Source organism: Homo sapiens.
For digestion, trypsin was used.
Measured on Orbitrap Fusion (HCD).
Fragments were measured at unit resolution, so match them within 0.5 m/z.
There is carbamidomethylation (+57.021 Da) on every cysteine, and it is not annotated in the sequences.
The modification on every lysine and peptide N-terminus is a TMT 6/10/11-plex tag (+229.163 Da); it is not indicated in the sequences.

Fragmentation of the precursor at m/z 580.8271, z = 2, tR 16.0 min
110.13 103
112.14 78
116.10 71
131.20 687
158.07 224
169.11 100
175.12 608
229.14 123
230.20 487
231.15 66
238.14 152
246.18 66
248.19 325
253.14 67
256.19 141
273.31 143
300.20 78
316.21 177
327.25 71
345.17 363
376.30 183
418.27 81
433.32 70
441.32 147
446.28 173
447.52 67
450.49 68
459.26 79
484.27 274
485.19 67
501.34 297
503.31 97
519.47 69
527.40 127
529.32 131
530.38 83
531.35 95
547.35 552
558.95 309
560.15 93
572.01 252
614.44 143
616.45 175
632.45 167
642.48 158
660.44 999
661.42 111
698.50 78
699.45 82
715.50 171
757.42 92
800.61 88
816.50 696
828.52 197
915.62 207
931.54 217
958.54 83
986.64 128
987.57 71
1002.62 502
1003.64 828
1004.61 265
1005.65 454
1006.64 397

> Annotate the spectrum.
y1 175.12, y2-17 229.14, y2 246.18, y3-17 316.21, b1 345.17, a2 418.27, b2 446.28, y5-17 484.27, y5-17 iso1 485.19, y5 501.34, a3 519.47, b3-18 529.32, b3 547.35, parent-18^2 572.01, y6 614.44, a4 632.45, b4-18 642.48, b4 660.44, b4 iso1 661.42, y7-17 698.50, y7 715.50, b5 757.42, y8 816.50, b6 828.52, b7 915.62, a8 958.54, b8 986.64, b8 iso1 987.57

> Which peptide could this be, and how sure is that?
DTTLPASAR
Match confidence: confident, 99%

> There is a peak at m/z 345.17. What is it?
It is b1 at m/z 345.17: the first residue (D), charge 1+.